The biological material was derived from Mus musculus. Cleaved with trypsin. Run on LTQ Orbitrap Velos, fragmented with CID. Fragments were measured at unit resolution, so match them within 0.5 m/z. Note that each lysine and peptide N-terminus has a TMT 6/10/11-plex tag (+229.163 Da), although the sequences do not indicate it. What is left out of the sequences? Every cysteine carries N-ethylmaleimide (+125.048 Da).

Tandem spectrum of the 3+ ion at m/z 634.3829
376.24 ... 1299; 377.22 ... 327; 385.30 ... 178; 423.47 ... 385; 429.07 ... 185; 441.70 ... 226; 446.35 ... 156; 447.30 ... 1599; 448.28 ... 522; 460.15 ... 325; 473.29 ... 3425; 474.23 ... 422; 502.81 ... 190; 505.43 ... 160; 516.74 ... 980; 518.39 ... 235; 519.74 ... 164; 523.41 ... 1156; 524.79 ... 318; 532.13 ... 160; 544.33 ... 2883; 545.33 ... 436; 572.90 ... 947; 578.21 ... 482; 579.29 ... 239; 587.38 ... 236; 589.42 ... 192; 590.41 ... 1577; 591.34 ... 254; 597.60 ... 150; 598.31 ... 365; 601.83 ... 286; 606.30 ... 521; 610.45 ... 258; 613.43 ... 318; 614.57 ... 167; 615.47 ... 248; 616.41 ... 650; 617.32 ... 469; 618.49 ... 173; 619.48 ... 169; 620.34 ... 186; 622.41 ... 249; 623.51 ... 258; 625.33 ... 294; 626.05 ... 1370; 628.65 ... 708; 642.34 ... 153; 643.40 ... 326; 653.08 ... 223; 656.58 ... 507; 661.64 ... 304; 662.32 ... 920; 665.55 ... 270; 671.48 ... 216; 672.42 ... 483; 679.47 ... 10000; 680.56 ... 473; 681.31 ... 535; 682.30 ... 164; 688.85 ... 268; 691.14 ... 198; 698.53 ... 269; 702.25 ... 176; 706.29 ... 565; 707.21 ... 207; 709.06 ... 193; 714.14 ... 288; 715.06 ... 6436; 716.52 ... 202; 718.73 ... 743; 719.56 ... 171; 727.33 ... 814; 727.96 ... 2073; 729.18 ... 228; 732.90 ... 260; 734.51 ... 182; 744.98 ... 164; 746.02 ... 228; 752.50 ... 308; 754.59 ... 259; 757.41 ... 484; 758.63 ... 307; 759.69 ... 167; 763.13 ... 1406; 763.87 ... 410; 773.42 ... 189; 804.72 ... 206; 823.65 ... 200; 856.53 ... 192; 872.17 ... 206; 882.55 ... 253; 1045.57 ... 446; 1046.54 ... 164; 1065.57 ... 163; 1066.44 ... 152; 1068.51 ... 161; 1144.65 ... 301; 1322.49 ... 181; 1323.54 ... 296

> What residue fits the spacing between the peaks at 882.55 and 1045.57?
The gap amounts to 163.02; the matching residue is tyrosine (Y) at residue mass 163.06.

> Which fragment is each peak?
{"376.24": "y1", "473.29": "y2", "643.40": "y4", "757.41": "y5", "856.53": "y6", "615.47": "y9²⁺", "672.42": "b4", "882.55": "b6", "441.70": "b6²⁺", "1045.57": "b7", "523.41": "b7²⁺", "1144.65": "b8", "572.90": "b8²⁺", "715.06": "b11²⁺", "544.33": "y3 or b3", "679.47": "b10²⁺ or y10²⁺", "377.22": "y1 isotope", "474.23": "y2 isotope", "1046.54": "b7 isotope"}

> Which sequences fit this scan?
QSVQPLYVNVAPK (confidence 99%)

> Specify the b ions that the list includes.
b4, b6, b7, b8 and b11.

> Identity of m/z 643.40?
For m/z 643.40, the assignment is y4: the last 4 residues (VAPK), charge 1+.